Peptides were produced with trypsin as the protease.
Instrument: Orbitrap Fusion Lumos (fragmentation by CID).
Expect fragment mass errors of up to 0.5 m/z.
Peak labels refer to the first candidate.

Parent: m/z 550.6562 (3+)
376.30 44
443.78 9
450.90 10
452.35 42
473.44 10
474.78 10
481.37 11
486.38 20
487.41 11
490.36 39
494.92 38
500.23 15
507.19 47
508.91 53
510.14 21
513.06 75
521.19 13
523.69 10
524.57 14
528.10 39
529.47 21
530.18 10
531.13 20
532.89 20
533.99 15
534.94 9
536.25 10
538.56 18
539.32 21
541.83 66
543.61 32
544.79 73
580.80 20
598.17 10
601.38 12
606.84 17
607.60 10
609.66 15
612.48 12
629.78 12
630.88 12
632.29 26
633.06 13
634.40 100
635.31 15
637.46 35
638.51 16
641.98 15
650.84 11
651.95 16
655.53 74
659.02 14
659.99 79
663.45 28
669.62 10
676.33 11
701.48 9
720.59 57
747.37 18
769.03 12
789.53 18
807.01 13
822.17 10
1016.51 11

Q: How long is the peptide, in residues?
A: It has 13 residues.

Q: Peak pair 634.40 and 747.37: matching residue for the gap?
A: The observed gap, 112.97, agrees with the residue mass of leucine or isoleucine (L/I), 113.08.

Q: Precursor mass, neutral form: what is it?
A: Neutral mass: 1648.947 Da; formula: (m/z − 1.00728) × 3.

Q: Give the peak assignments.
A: 376.30 is y1 | 490.36 is y2 | 634.40 is y4 | 747.37 is y5 | 606.84 is y9++ | 663.45 is y10++ | 720.59 is y11++ | 769.03 is y12++ | 513.06 is y12+++ | 539.32 is b5 | 676.33 is b6 | 789.53 is b7 | 452.35 is b8++ | 1016.51 is b9 | 508.91 is b9++ | 580.80 is b11++ | 544.79 is precursor-H2O+++ | 635.31 is y4 13C

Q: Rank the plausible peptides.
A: LPNLTHLNLSGNK[+229.1629] 0.99

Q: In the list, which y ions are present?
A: y1, y2, y4, y5, y9, y10, y11 and y12.

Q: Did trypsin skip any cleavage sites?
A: No.

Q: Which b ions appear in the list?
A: b5, b6, b7, b8, b9 and b11.